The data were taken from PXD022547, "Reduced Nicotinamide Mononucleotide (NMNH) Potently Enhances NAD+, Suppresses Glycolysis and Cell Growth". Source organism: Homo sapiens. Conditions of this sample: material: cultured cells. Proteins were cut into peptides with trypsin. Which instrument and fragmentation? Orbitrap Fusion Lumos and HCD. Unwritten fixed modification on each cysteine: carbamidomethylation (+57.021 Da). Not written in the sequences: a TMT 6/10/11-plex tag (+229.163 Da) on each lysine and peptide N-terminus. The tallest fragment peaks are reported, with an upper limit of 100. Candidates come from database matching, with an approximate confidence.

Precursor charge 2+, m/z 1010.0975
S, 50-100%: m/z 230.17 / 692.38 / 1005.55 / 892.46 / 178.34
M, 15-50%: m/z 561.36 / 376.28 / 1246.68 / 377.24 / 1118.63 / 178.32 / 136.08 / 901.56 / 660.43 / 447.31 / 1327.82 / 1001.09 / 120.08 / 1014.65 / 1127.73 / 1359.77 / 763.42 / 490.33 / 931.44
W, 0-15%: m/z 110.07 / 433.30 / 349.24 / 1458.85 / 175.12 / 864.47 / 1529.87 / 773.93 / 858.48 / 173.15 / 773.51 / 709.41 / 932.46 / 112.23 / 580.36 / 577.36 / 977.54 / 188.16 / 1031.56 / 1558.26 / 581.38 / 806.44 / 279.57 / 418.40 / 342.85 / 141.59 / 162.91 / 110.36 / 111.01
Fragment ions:
376.28	y1
447.31	y2
561.36	y3
660.43	y4
773.51	y5
901.56	y6
1014.65	y7
1127.73	y8
1327.82	y10
1529.87	y12
377.24	b1
490.33	b2
577.36	b3
692.38	b4
763.42	b5
892.46	b6
1005.55	b7
1118.63	b8
1246.68	b9
1359.77	b10
1458.85	b11
349.24	a1
864.47	a6
1001.09	p-18^2
120.08	imm. F
230.17	tag ion
Top hit: FLSDAEIIQLVNAK, 99%
PTMs: only the fixed ones
Formula: C87[13C]8H157N19[15N]2O26
Mass error: -0.7 ppm
Matched intensity: 71%
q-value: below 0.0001
Protein's organism: Homo sapiens
Stretches of unproven order: none